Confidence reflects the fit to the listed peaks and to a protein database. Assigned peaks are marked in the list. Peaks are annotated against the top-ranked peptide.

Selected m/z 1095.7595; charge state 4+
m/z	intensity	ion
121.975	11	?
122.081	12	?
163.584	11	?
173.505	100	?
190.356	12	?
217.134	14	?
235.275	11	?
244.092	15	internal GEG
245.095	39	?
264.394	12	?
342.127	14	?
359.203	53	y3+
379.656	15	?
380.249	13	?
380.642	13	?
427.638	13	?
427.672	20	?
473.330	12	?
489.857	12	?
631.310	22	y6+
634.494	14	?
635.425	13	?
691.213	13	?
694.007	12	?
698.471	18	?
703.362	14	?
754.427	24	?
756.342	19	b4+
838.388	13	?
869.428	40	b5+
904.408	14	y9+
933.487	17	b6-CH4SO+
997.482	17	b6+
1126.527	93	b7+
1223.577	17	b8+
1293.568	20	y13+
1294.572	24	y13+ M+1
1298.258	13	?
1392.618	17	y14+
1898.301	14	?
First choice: [TMT6plex]-M[Oxidation]YTDIQEPM[Oxidation]LSAAQEQFGGNPFASLVSNTSSGEGSQPSR
ID confidence: high, 90%
Mods: a TMT 6/10/11-plex tag on the N-terminus, oxidation on M1 and oxidation on M9; Monoisotopic mass: 4379.0161 Da; Share of listed intensity explained: 43%; Cleavages seen: 10 of 38; Protein's organism: Homo sapiens; Measured neutral mass: 4379.009 Da; Order not fixed by the main ion series: M1-D4, M9-L25, S27-S30, S31-E33, G34-Q36, P37-R39

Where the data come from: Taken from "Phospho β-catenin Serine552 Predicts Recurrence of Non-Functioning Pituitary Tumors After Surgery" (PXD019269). The sample is from Homo sapiens. Experimental condition: material: pituitary tumour tissue; clinical group: non-functioning pituitary tumour; extract: TiO2 phosphopeptide enrichment; tmt channels: non-invasive/non-recurrent (126), invasive (127, 129), recurrent (130); fraction: bRPLC fraction 10. Digested with trypsin. MS2 spectra: HCD, acquired on LTQ Orbitrap.